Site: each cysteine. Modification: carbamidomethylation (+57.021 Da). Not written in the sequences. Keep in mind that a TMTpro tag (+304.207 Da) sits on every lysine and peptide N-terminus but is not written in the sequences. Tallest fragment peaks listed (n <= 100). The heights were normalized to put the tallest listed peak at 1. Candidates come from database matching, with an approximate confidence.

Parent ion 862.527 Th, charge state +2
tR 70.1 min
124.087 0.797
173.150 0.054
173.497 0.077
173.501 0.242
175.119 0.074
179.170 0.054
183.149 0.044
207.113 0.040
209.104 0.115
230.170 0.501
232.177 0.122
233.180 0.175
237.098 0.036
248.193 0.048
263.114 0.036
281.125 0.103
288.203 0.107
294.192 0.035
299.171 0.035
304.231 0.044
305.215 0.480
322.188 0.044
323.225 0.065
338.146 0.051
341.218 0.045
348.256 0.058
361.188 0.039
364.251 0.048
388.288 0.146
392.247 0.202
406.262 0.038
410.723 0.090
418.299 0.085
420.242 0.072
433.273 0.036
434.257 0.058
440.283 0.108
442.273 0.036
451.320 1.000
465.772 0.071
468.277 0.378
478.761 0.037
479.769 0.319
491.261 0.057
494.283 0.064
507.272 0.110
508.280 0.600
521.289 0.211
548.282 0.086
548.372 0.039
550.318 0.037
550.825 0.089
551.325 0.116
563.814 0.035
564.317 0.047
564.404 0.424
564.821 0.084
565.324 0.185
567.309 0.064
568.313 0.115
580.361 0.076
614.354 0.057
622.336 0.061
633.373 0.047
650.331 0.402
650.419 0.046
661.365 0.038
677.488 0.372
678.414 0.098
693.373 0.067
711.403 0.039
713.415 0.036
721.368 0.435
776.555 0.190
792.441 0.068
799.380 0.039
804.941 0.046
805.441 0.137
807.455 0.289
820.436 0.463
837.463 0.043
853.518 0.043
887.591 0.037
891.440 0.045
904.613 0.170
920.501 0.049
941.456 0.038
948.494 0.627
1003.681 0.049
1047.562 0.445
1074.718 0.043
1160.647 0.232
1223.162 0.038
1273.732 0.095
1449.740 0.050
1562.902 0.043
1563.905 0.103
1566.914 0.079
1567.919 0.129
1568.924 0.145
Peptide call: SEEAVQVLIK
Confidence: high, 99%
Modified residues: only the fixed ones
Chemical formula: C65[13C]14H136N14[15N]4O23
Monoisotopic mass: 1723.0377 Da
Matched intensity: 45%
Bond coverage: 9 of 9
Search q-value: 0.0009
Peak annotations: 299.171 (internal AVQ); 305.215 (intact tag); 341.218 (internal QVL); 364.251 (a1); 392.247 (b1); 440.283 (internal VQVL); 451.320 (y1); 521.289 (b2); 564.404 (y2); 622.336 (a3); 650.331 (b3); 677.488 (y3); 693.373 (a4); 721.368 (b4); 776.555 (y4); 792.441 (a5); 820.436 (b5); 853.518 (parent-H2O^2); 887.591 (y5-NH3); 904.613 (y5); 920.501 (a6); 948.494 (b6); 1003.681 (y6); 1047.562 (b7); 1074.718 (y7); 1160.647 (b8); 1273.732 (b9)

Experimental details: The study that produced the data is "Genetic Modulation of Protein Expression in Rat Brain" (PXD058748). In terms of species, the sample is from Rattus norvegicus. Sample details: material: whole brain. The enzyme used for digestion was trypsin. Run on Orbitrap Fusion, fragmented with HCD.